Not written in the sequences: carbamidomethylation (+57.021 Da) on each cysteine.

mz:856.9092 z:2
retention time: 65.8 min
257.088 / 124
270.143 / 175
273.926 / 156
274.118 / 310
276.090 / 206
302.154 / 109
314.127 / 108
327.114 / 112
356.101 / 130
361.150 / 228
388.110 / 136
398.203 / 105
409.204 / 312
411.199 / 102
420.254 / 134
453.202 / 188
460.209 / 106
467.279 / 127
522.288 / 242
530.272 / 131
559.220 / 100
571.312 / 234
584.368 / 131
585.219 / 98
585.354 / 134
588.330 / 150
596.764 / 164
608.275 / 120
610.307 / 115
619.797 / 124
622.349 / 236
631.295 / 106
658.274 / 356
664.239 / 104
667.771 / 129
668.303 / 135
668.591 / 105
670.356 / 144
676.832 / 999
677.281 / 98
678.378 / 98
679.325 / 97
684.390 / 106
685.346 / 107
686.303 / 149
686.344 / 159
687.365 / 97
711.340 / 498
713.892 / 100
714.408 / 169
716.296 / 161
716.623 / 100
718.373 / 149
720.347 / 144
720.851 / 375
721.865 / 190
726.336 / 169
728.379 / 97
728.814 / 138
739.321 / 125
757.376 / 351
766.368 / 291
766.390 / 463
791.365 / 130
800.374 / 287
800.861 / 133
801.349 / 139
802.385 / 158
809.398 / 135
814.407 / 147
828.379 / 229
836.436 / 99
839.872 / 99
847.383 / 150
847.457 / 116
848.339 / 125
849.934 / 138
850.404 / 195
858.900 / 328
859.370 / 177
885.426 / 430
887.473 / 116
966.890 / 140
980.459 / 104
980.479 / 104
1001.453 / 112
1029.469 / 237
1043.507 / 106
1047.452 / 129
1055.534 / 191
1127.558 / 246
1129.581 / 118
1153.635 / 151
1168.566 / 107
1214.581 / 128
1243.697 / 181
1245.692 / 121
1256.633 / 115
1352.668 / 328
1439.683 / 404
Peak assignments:
ion	m/z
y3 +FDK	409.204
y4 +L	522.288
y5 +Y	685.346
y7 +AE	885.426
y9 +GL	1055.534
y12 +PEA	1352.668
y12^2	676.832
y13 +S	1439.683
y13^2	720.347
y14^2 +C	800.374
b2 +IC	274.118
b3 +S	361.150
b6 +PEA	658.274
b8 +GL	828.379
y8-H2O	980.479
y11-NH3^2	619.797
y13-H2O^2	711.340
y14-H2O^2	791.365
Plausible peptides: {"ICSPEAGLAEYLFDK": "99%"}
Modified residues: only the fixed ones
Molecular formula: C77H117N17O25S
Calculated mass: 1711.8127 Da
Neutral mass: 1711.804 Da
Residues the ladder does not order: P4-A6, G7-L8, A9-E10, F13-K15

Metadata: Recorded for this sample: organism: Macaca fascicularis; material: sperm. The proteins were cleaved with trypsin. Acquisition was done on timsTOF Pro.